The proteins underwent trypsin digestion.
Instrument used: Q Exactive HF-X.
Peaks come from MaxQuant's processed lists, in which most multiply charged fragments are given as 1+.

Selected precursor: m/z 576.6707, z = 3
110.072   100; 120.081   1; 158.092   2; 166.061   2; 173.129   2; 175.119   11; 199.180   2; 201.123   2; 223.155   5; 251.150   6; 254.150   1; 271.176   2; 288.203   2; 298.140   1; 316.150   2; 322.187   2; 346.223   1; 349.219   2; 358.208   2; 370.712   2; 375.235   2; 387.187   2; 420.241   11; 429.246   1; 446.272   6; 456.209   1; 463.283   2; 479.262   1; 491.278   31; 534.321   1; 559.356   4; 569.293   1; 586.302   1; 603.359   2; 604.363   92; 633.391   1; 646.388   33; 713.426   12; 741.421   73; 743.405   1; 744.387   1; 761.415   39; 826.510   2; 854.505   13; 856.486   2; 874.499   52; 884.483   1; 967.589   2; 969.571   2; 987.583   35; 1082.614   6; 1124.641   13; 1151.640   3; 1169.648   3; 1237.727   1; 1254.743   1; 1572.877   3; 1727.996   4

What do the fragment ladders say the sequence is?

Precursor m/z = 576.6707, charge = 3+, neutral mass = 1726.990 Da.

y ladder (C-terminus first), start = water + proton (19.018):
y1 175.119: +156.101 = R
y2 288.203: +113.084 = L/I
y3 375.235: +87.032 = S
y4 446.272: +71.037 = A
y5 559.356: +113.084 = L/I
y6 646.388: +87.032 = S
y7 761.415: +115.027 = D
y8 874.499: +113.084 = L/I
y9 987.583: +113.084 = L/I
y10 1124.641: +137.058 = H
y11 1237.727: +113.086 = L/I
Whole peptide (MH+) minus the last y ion: 490.27 = a gap that may be W, or A + D, or E + G, after taking off the terminal +304.21 (this step gives no order)

b series, read from the N-terminus, beginning at a proton (1.007):
b1 420.241: +419.234 = D with the terminal +304.21
b2 491.278: +71.037 = A
b3 604.363: +113.085 = L/I
b4 741.421: +137.058 = H
b5 854.505: +113.084 = L/I
b6 967.589: +113.084 = L/I
b7 1082.614: +115.025 = D
b8 1169.648: +87.034 = S

The peptide in the match is (+304.21)-DAIHLIDSIASIR, at 1726.990 Da by calculation. These steps cannot tell L from I.

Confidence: almost certain
Identified fragments:
110.072 imm H
158.092 y1-NH3
173.129 internal-SI-CO
175.119 y1
201.123 internal-SI
223.155 internal-IH-CO
251.150 internal-IH
271.176 y2-NH3
288.203 y2
298.140 internal-IDS-H2O
316.150 internal-IDS
322.187 internal-AIH
358.208 y3-NH3
375.235 y3
387.187 internal-DSIA
420.241 b1
429.246 y4-NH3
446.272 y4
463.283 a2
479.262 internal-HLID
491.278 b2
559.356 y5
604.363 b3
646.388 y6
713.426 a4
741.421 b4
743.405 y7-H2O
744.387 y7-NH3
761.415 y7
826.510 a5
854.505 b5
856.486 y8-H2O
874.499 y8
967.589 b6
969.571 y9-H2O
987.583 y9
1082.614 b7
1124.641 y10
1151.640 b8-H2O
1169.648 b8
1237.727 y11
1727.996 precursor